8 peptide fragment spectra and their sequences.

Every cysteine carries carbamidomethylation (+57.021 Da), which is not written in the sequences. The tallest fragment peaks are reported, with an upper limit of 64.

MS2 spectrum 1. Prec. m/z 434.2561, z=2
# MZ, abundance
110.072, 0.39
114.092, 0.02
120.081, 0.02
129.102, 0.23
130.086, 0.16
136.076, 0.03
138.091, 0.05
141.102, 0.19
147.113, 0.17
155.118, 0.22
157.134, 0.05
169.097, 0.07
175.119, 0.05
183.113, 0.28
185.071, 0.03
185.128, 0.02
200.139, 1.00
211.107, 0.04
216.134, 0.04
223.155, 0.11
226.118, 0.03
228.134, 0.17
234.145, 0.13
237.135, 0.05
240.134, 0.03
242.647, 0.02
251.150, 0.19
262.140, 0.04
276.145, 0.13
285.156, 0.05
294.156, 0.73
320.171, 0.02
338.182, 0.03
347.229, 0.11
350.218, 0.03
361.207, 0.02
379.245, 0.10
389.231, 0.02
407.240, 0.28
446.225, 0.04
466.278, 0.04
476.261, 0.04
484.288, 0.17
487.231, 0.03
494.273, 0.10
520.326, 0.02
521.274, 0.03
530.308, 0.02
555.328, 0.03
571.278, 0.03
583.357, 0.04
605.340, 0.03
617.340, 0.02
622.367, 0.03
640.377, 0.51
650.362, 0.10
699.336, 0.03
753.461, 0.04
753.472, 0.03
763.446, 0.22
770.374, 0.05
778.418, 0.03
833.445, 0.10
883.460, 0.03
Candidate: NLGVHISK, 99%
Identified fragments:
147.113 → y1 +K
234.145 → y2 +S
347.229 → y3 +I
484.288 → y4 +H
242.647 → y4^2
583.357 → y5 +V
640.377 → y6 +G
753.461 → y7 +L
228.134 → b2 +NL
285.156 → b3 +G
361.207 → b7^2
129.102 → y1-18
130.086 → y1-17
216.134 → y2-18
466.278 → y4-18
622.367 → y6-18
211.107 → b2-17
617.340 → b6-17
200.139 → a2
223.155 → internal HI-28
237.135 → internal VH
251.150 → internal HI
294.156 → internal GVH
320.171 → internal HIS-18
338.182 → internal HIS
350.218 → internal VHI
407.240 → internal LGVH
110.072 → imm(H)

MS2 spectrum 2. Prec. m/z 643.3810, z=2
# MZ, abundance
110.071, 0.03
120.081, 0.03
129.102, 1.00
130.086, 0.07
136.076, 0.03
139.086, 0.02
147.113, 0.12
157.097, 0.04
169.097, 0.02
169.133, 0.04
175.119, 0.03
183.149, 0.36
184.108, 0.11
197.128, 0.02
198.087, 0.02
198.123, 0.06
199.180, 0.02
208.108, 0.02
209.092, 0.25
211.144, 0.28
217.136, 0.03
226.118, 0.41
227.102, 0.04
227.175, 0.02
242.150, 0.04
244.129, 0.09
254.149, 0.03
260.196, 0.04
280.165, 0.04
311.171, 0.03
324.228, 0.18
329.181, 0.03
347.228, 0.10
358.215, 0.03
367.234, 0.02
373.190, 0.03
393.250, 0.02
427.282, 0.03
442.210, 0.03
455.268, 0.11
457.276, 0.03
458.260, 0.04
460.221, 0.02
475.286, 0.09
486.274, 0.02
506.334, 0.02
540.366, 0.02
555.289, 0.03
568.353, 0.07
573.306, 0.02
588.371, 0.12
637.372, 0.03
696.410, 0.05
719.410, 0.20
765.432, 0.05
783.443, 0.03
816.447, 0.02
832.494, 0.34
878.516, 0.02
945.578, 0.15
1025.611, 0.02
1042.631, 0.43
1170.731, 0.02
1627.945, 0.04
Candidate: DKPLLMLQSIK, 99%
Identified fragments:
147.113 → y1 +K
260.196 → y2 +I
347.228 → y3 +S
475.286 → y4 +Q
588.371 → y5 +L
719.410 → y6 +M
832.494 → y7 +L
945.578 → y8 +L
1042.631 → y9 +P
1170.731 → y10 +K
244.129 → b2 +DK
129.102 → y1-18
130.086 → y1-17
457.276 → y4-18
458.260 → y4-17
1025.611 → y9-17
226.118 → b2-18
227.102 → b2-17
311.171 → internal LQS-18
324.228 → internal PLL
329.181 → internal LQS
358.215 → internal LLM
373.190 → internal MLQ
455.268 → internal PLLM
460.221 → internal MLQS
486.274 → internal LMLQ
568.353 → internal PLLML
696.410 → internal PLLMLQ

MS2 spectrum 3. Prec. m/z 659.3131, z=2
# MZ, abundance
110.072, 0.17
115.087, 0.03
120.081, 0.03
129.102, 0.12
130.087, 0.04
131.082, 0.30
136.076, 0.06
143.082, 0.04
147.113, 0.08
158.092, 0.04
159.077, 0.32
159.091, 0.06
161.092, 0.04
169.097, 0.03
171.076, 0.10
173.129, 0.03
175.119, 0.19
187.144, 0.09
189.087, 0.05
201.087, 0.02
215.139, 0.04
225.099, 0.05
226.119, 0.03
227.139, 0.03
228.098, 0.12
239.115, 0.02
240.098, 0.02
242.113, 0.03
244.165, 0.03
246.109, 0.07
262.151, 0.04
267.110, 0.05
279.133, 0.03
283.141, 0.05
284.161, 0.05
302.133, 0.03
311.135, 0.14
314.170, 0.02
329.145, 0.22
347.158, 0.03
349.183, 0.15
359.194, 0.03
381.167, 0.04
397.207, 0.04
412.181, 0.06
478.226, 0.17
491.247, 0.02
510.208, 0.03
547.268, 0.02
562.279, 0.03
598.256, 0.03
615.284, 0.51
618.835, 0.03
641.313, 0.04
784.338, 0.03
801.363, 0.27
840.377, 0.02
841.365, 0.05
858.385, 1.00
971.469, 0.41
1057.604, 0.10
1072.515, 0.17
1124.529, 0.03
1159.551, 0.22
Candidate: SASTLGWHESSR, 99%
Identified fragments:
175.119 → y1 +R
262.151 → y2 +S
349.183 → y3 +S
478.226 → y4 +E
615.284 → y5 +H
801.363 → y6 +W
858.385 → y7 +G
971.469 → y8 +L
1072.515 → y9 +T
1159.551 → y10 +S
159.077 → b2 +SA
246.109 → b3 +S
347.158 → b4 +T
158.092 → y1-17
598.256 → y5-17
784.338 → y6-17
840.377 → y7-18
841.365 → y7-17
228.098 → b3-18
329.145 → b4-18
131.082 → a2
161.092 → internal ST-28
171.076 → internal ST-18
187.144 → internal TL-28
189.087 → internal ST
215.139 → internal TL
239.115 → internal HE-28
267.110 → internal HE
359.194 → internal STLG
381.167 → internal GWH
510.208 → internal GWHE
110.072 → imm(H)
159.091 → imm(W)

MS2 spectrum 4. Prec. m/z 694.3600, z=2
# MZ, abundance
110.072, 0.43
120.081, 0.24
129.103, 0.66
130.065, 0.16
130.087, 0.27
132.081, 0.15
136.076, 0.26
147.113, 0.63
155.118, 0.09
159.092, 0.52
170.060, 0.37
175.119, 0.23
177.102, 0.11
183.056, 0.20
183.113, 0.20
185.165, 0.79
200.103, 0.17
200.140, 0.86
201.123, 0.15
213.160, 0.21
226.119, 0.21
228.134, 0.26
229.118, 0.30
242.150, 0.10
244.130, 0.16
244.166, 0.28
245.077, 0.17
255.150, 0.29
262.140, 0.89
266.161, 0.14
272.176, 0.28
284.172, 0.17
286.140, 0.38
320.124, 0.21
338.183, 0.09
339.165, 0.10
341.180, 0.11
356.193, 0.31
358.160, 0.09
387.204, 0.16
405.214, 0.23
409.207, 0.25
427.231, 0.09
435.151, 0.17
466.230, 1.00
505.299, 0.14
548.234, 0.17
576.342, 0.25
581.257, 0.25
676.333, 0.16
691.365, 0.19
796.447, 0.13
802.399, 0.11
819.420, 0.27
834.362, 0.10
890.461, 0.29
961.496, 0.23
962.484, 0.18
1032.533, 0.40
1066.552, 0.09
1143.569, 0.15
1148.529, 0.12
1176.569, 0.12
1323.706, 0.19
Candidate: NLQAAAQDAGSTIK, 99%
Identified fragments:
147.113 → y1 +K
505.299 → y5
691.365 → y7 +DA
819.420 → y8 +Q
890.461 → y9 +A
961.496 → y10 +A
1032.533 → y11 +A
228.134 → b2 +NL
356.193 → b3 +Q
427.231 → b4 +A
129.103 → y1-18
130.087 → y1-17
802.399 → y8-17
1143.569 → y12-17
338.183 → b3-18
339.165 → b3-17
200.140 → a2

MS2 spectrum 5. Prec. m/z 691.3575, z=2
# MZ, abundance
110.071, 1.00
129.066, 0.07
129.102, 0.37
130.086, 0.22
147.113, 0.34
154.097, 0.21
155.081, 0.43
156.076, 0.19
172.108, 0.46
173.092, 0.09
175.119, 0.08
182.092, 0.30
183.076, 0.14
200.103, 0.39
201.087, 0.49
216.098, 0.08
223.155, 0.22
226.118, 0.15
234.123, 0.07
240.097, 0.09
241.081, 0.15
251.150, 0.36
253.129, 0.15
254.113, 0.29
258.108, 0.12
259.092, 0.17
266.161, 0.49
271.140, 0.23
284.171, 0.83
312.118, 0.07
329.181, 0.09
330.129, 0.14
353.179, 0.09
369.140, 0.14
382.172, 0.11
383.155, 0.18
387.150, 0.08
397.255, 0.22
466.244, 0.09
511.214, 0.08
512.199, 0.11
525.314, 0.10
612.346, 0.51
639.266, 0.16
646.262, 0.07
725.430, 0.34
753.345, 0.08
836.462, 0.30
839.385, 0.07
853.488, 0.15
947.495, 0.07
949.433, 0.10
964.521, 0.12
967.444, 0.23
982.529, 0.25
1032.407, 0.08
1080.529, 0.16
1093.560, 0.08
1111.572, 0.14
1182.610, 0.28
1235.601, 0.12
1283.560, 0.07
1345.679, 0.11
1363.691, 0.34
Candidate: QAAEEQLSQIHK, 99%
Identified fragments:
147.113 → y1 +K
284.171 → y2 +H
397.255 → y3 +I
525.314 → y4 +Q
612.346 → y5 +S
725.430 → y6 +L
853.488 → y7 +Q
982.529 → y8 +E
1111.572 → y9 +E
1182.610 → y10 +A
200.103 → b2 +QA
271.140 → b3 +A
1235.601 → b11
129.102 → y1-18
130.086 → y1-17
266.161 → y2-18
836.462 → y7-17
964.521 → y8-18
1093.560 → y9-18
182.092 → b2-18
183.076 → b2-17
253.129 → b3-18
254.113 → b3-17
382.172 → b4-18
383.155 → b4-17
511.214 → b5-18
512.199 → b5-17
753.345 → b7-17
839.385 → b8-18
967.444 → b9-18
1080.529 → b10-18
172.108 → a2
173.092 → internal AE-28
201.087 → internal AE
216.098 → internal SQ
223.155 → internal IH-28
240.097 → internal EQ-18
241.081 → internal EE-18
251.150 → internal IH
258.108 → internal EQ
259.092 → internal EE
312.118 → internal AEE-18
329.181 → internal QLS
330.129 → internal AEE
369.140 → internal EEQ-18
387.150 → internal EEQ
466.244 → internal SQIH
110.071 → imm(H)

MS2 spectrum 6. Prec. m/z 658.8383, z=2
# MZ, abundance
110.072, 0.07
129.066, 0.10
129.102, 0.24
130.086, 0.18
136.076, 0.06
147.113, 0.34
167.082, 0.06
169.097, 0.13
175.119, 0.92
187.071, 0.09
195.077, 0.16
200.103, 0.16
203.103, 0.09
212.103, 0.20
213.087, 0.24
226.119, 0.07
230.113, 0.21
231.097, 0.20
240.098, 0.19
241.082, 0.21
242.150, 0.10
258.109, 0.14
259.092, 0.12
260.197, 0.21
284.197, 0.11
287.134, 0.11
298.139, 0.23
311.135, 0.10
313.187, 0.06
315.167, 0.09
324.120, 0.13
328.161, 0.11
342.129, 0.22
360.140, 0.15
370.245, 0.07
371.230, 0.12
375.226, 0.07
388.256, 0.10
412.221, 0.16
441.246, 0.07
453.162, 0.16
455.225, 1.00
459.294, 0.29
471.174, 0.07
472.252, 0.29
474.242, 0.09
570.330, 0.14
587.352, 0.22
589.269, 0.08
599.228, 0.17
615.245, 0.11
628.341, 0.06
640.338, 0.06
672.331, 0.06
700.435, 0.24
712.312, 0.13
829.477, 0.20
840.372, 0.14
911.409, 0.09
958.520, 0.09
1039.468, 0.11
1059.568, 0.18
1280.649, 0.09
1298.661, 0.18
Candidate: QETEEIQAQIK, 99%
Identified fragments:
147.113 → y1 +K
260.197 → y2 +I
388.256 → y3 +Q
459.294 → y4 +A
587.352 → y5 +Q
700.435 → y6 +I
829.477 → y7 +E
958.520 → y8 +E
1059.568 → y9 +T
258.109 → b2 +QE
129.102 → y1-18
130.086 → y1-17
370.245 → y3-18
371.230 → y3-17
570.330 → y5-17
240.098 → b2-18
241.082 → b2-17
342.129 → b3-17
471.174 → b4-17
599.228 → b5-18
712.312 → b6-18
840.372 → b7-18
911.409 → b8-18
1039.468 → b9-18
230.113 → a2
313.187 → internal IQA
328.161 → internal QAQ
360.140 → internal ETE
441.246 → internal IQAQ

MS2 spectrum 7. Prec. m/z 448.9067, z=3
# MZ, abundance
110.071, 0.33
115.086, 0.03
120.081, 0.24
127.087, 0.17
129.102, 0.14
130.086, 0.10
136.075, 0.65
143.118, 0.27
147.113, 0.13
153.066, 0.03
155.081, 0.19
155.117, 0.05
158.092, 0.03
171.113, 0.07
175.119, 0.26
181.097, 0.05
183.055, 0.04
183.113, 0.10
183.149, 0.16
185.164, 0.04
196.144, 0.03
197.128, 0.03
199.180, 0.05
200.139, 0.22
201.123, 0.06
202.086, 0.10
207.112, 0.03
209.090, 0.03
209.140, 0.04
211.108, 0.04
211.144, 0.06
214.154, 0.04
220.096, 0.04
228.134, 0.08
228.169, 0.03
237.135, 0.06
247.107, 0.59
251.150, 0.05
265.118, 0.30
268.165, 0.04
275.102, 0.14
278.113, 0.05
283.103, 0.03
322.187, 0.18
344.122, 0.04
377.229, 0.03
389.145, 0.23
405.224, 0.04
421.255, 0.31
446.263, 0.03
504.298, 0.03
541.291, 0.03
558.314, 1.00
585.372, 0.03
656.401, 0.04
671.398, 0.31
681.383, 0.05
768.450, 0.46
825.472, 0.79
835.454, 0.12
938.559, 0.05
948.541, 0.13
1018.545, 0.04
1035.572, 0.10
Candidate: EYNLGPLHVFR, 99%
Identified fragments:
175.119 → y1 +R
322.187 → y2 +F
421.255 → y3 +V
558.314 → y4 +H
671.398 → y5 +L
768.450 → y6 +P
825.472 → y7 +G
938.559 → y8 +L
158.092 → y1-17
541.291 → y4-17
1035.572 → y9-17
275.102 → b2-18
389.145 → b3-18
265.118 → a2
127.087 → internal GP-28
143.118 → internal LG-28
155.081 → internal GP
171.113 → internal LG
183.149 → internal PL-28
200.139 → internal NL-28
209.140 → internal HV-28
211.144 → internal PL
228.134 → internal NL
237.135 → internal HV
251.150 → internal LH
268.165 → internal LGP
278.113 → internal YN
405.224 → internal GPLH
110.071 → imm(H)
120.081 → imm(F)
136.075 → imm(Y)

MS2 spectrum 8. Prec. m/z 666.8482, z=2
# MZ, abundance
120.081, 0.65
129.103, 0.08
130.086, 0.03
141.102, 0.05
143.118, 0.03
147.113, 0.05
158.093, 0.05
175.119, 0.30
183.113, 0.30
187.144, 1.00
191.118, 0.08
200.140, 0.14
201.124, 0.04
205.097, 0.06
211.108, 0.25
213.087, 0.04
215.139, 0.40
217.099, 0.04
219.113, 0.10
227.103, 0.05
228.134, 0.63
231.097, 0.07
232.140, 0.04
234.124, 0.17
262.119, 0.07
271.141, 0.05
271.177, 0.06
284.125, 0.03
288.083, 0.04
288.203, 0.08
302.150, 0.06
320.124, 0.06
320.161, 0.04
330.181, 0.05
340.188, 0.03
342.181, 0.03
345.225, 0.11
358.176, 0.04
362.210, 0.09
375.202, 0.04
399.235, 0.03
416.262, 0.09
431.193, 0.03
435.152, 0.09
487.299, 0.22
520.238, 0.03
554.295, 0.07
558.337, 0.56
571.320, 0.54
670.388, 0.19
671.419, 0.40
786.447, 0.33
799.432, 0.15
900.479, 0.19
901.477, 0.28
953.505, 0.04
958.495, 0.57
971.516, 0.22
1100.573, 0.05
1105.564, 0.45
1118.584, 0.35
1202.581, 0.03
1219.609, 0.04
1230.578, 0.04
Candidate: LNFGDDIAAQIR, 99%
Identified fragments:
175.119 → y1 +R
288.203 → y2 +I
416.262 → y3 +Q
487.299 → y4 +A
558.337 → y5 +A
671.419 → y6 +I
786.447 → y7 +D
901.477 → y8 +D
958.495 → y9 +G
1105.564 → y10 +F
1219.609 → y11 +N
228.134 → b2 +LN
375.202 → b3 +F
158.093 → y1-17
271.177 → y2-17
399.235 → y3-17
1202.581 → y11-17
211.108 → b2-17
358.176 → b3-17
200.140 → a2
205.097 → internal FG
234.124 → internal NF-28
262.119 → internal NF
271.141 → internal AAQ
288.083 → internal GDD
320.124 → internal FGD
435.152 → internal FGDD
120.081 → imm(F)

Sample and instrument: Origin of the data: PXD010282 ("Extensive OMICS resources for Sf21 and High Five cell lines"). The study covers Spodoptera frugiperda and Trichoplusia ni. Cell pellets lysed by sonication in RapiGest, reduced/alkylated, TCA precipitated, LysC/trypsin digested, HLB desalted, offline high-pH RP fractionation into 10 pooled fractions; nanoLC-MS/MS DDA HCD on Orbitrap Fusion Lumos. Proteins were subjected to digestion with trypsin. Peaks come from MaxQuant's processed lists, in which most multiply charged fragments are given as 1+.